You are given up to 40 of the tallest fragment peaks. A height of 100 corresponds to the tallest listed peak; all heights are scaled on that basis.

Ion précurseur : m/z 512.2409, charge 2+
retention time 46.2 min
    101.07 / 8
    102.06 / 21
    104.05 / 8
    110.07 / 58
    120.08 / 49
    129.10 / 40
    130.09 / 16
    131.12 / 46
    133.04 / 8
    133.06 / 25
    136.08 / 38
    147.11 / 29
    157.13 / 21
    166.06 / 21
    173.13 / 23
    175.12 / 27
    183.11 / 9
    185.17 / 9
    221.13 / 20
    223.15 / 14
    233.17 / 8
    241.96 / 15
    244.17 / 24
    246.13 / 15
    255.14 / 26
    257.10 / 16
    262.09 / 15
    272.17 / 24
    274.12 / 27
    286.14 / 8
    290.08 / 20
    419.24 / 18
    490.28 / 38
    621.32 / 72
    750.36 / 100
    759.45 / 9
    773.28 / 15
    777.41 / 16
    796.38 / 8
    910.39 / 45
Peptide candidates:
1. LC(cam)EMAFPR, 99%
Modified residues: carbamidomethylation on C2 | Cleavages seen: 7 of 7 | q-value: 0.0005 | Taxon: Homo sapiens | Specificity: one end was not made by the enzyme
Interpreted peaks: imm E (102.06), imm M (104.05), imm F (120.08), imm C(cam) (133.04), y1 (175.12), a2 (246.13), y2-NH3 (255.14), internal C(cam)E-CO (262.09), y2 (272.17), b2 (274.12), internal C(cam)E (290.08), y3 (419.24), y4 (490.28), y5 (621.32), y6 (750.36), y7 (910.39)

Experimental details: Sample: Homo sapiens. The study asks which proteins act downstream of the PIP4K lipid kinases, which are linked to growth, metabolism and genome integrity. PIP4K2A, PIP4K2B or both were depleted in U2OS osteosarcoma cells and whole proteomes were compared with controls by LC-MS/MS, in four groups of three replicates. Digestion was done with trypsin. Source instrument: Q Exactive.